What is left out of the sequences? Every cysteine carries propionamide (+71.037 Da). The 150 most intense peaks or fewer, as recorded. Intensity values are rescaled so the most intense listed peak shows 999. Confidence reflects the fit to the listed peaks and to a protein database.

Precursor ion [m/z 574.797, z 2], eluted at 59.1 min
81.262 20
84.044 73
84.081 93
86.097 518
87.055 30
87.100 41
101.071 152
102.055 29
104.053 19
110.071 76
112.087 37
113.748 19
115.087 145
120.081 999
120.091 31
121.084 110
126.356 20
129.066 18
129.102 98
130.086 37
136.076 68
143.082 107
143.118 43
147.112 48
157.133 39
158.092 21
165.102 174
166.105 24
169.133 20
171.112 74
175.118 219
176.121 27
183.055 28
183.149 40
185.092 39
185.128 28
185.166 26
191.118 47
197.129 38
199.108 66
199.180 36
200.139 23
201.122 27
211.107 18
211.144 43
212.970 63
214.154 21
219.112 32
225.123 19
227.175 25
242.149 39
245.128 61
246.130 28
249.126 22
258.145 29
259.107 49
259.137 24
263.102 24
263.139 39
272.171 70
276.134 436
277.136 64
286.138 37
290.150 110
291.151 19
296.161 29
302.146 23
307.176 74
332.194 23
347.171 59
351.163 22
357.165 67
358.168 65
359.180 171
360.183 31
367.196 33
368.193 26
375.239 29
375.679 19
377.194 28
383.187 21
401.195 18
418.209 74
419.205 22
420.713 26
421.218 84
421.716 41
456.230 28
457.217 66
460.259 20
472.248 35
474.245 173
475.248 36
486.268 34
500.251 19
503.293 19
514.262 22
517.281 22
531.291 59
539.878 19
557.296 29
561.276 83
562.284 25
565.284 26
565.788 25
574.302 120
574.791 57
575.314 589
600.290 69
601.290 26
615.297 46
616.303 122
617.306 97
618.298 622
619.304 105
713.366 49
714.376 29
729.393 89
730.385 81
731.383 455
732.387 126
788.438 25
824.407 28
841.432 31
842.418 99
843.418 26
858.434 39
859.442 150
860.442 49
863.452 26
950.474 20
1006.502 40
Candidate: TPPSGHKPGDR
Probability: 0.45
Precursor neutral mass: 1147.579 Da
Assignments:
- y1, 175.118
- b9, 859.442
- y2, 290.150
- b9-NH3, 842.418
- K-NH3 immonium, 84.081
- b9-H2O 2+, 421.218
- H immonium, 110.071
- y8-H2O 2+, 418.209
- a2, 171.112
- b2, 199.108
- y3, 347.171
- precursor 2+, 574.791
- b9 M+1, 860.442
- b9-H2O 2+ M+1, 421.716
- R-NH3 immonium, 112.087
- b9-H2O, 841.432
- b3, 296.161
- y1 M+1, 176.121
- b9-NH3 M+1, 843.418
- b4, 383.187
- y1-NH3, 158.092
- y9, 950.474
- y2 M+1, 291.151

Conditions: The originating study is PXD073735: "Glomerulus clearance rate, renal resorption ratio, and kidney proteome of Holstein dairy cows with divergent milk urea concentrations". Material from Bos taurus was analysed. Sample details: strain: German Holstein; material: kidney cortex and medulla; medium: total mixed ration, 15% crude protein. Digested with trypsin. MS/MS acquired on Q Exactive HF.